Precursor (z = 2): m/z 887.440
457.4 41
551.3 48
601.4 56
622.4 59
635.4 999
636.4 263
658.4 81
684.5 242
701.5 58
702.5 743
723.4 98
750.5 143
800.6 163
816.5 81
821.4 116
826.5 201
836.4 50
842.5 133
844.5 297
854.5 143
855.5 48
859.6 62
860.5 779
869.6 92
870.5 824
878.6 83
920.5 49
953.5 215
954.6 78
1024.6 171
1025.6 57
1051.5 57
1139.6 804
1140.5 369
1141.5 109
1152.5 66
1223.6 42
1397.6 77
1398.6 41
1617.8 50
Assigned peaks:
635.4,y6
750.5,y7
821.4,y8
920.5,y9
1051.5,y10
1152.5,y11
1223.6,y12
1397.6,y14
551.3,b3
622.4,b4
723.4,b5
854.5,b6
953.5,b7
1024.6,b8
1139.6,b9
836.4,b6-H2O
826.5,a6
878.6,precursor-H2O^2
636.4,y6 isotope
855.5,b6 isotope
954.6,b7 isotope
1025.6,b8 isotope
1140.5,b9 isotope
1398.6,y14 isotope
Peptide: (+229.16)-FSSATMVAN(+0.98)AFQGGR - 95%
PTMs: a TMT 6/10/11-plex tag on the N-terminus and deamidation on N9
Share of listed intensity explained: 53%
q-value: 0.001
Source protein: Galectin (GRIFIN, E1BEM8)
Protein positions: 51-65
Organism: Bos taurus
Order taken from the database: A10-R15

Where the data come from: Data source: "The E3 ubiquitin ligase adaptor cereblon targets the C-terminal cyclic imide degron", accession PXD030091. Organisms in this study: Homo sapiens and Bos taurus. Experimental condition: material: eye lens; extract: tryptic peptides, high-pH reversed-phase fraction; fraction: 4. Cleavage enzyme: trypsin. The fragmentation method was CID, and the measurements were made on Orbitrap Fusion Lumos. Low-resolution MS/MS; allow 0.5 m/z on fragment masses.